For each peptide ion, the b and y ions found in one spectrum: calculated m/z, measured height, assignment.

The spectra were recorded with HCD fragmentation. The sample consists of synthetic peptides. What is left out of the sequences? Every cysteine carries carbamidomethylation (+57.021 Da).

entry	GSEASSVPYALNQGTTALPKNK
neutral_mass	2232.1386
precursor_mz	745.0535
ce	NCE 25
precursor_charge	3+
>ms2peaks
145.061 11 (b2);
147.113 1 (y1);
261.156 5 (y2);
274.103 18 (b3);
345.140 15 (b4);
389.251 1 (y3);
432.173 7 (b5);
465.274 1 (y9++);
486.303 35 (y4);
519.205 3 (b6);
529.304 1 (y10++);
586.325 2 (y11++);
599.388 4 (y5);
618.273 6 (b7);
642.867 2 (y12++);
678.386 3 (y13++);
759.917 2 (y14++);
771.472 2 (y7);
808.444 100 (y15++);
857.978 9 (y16++);
872.520 1 (y8);
901.494 9 (y17++);
929.541 5 (y9);
945.010 16 (y18++);
980.529 8 (y19++);
1045.050 1 (y20++);
1057.600 2 (y10);
1171.643 4 (y11);
1284.727 2 (y12);
1355.764 2 (y13);
1615.880 1 (y15)

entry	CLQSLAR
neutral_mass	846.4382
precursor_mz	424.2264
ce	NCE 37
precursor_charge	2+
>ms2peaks
175.119 68 (y1);
246.156 20 (y2);
274.122 12 (b2);
359.240 13 (y3);
402.181 2 (b3);
446.272 62 (y4);
574.331 100 (y5);
687.415 22 (y6)

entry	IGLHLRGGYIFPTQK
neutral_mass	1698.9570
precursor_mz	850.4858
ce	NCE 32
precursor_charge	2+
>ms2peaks
147.113 14 (y1);
171.113 6 (b2);
275.171 14 (y2);
376.219 11 (y3);
421.256 5 (b4);
473.272 56 (y4);
484.277 19 (b9++);
534.340 3 (b5);
540.819 18 (b10++);
614.353 19 (b11++);
620.340 17 (y5);
662.880 4 (b12++);
690.441 7 (b6);
708.891 5 (y12++);
713.404 3 (b13++);
765.433 3 (y13++);
777.433 4 (b14++);
793.944 4 (y14++);
967.547 22 (b9);
1010.531 5 (y9);
1080.631 41 (b10);
1166.632 4 (y10);
1227.700 100 (b11);
1279.716 3 (y11);
1416.775 2 (y12);
1425.800 11 (b13);
1553.859 3 (b14)

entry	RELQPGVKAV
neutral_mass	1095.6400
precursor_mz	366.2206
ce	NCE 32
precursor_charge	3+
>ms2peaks
118.086 7 (y1);
189.123 2 (y2);
285.684 19 (y6++);
286.151 88 (b2);
312.677 2 (b5++);
317.218 35 (y3);
399.235 100 (b3);
473.308 16 (y5);
527.294 32 (b4);
570.361 34 (y6);
624.346 2 (b5);
780.436 2 (b7)